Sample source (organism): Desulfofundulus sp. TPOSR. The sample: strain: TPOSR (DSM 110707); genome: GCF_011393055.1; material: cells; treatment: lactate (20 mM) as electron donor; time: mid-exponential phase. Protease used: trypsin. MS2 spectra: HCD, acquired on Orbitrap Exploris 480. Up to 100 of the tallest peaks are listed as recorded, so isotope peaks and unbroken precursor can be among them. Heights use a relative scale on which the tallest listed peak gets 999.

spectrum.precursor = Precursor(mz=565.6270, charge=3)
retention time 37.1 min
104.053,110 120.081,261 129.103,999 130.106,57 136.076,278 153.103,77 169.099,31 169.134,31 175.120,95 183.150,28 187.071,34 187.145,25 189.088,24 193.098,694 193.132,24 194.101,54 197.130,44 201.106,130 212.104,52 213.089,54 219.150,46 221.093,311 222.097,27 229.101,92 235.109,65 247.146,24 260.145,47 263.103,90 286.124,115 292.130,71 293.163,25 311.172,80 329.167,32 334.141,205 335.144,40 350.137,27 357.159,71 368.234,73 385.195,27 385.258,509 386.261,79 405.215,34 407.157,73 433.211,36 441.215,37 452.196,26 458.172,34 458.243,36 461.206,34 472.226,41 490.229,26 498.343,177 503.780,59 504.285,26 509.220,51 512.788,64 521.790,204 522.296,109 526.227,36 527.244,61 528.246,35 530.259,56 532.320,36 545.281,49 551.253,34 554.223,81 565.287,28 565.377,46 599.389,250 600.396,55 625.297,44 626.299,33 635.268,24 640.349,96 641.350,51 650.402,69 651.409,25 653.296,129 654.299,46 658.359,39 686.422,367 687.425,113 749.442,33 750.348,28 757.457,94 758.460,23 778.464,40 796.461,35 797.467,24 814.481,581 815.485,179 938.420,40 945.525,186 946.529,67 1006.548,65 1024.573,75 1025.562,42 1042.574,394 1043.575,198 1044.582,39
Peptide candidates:
* GYADFVPMGASTIPLR 0.99
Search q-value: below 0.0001
Protein: Dissimilatory adenylylsulfate reductase beta subunit (SAMN02745219_03057, A0A1M6L4Y0)
Stretches of unproven order: G1-Y2, P14-L15
Assigned peaks: 193.10 a2+ | 814.48 y8+ | 385.26 y3+ | 1042.57 y10+ | 686.42 y6+ | 221.09 b2+ | 136.08 imm. Y | 120.08 imm. F | 599.39 y5+ | 334.14 int(ADF) | 521.79 y10++ | 1043.58 y10+ isotope | 945.53 y9+ | 815.49 y8+ isotope | 498.34 y4+ | 201.11 int(PM-CO) | 653.30 b6+ | 286.12 int(PMG) | 687.43 y6+ isotope | 104.05 imm. M | 522.30 y10++ isotope | 175.12 y1+ | 757.46 y7+ | 229.10 int(PM) | 263.10 int(DF) | 554.22 b5+ | 386.26 y3+ isotope | 1024.57 y10-H2O+ | 407.16 b4+ | 368.23 y3-NH3+ | 357.16 int(PMGA) | 292.13 b3+ | 946.53 y9+ isotope | 235.11 int(YA) | 512.79 y10-H2O++ | 600.40 y5+ isotope | 194.10 a2+ isotope | 219.15 int(FV-CO) | 654.30 b6+ isotope | 197.13 int(VP) | 625.30 a6+ | 335.14 int(ADF) isotope | 1044.58 y10+ 2nd isotope | 433.21 int(ADFV) | 187.07 int(AD) | 626.30 a6+ isotope | 169.13 int(VP-CO) | 750.35 b7+ | 222.10 b2+ isotope | 350.14 int(YAD) | 189.09 int(ST) | 247.15 int(FV) | 193.13 y3++ | 758.46 y7+ isotope